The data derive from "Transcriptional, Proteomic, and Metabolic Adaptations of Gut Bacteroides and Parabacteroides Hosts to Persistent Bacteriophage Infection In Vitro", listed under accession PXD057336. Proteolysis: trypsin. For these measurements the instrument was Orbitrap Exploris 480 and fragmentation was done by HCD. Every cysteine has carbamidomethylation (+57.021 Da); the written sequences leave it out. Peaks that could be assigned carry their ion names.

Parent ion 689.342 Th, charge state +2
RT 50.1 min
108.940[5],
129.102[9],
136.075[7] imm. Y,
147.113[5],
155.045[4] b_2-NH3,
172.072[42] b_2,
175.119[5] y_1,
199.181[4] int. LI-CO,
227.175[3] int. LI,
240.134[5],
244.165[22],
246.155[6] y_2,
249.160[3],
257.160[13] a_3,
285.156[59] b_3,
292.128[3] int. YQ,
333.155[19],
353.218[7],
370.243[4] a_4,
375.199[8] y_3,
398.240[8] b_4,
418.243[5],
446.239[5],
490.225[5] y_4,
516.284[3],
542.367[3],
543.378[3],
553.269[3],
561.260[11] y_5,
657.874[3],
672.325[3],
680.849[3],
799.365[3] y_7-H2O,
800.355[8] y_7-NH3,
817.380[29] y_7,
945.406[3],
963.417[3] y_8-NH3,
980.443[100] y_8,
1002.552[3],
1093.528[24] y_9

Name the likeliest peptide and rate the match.
GNLIYQQADEAR 0.99

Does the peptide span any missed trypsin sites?
Zero.

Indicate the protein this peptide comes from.
Lipoprotein (DWX27_18120, A0A3E4L333, Bacteroides intestinalis), residues 137 to 148.

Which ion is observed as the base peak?
m/z 980.443 corresponds to y_8, i.e. the last 8 residues (YQQADEAR), charge 1+.

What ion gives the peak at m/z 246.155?
The ion y_2 accounts for m/z 246.155: the last 2 residues (AR), charge 1+.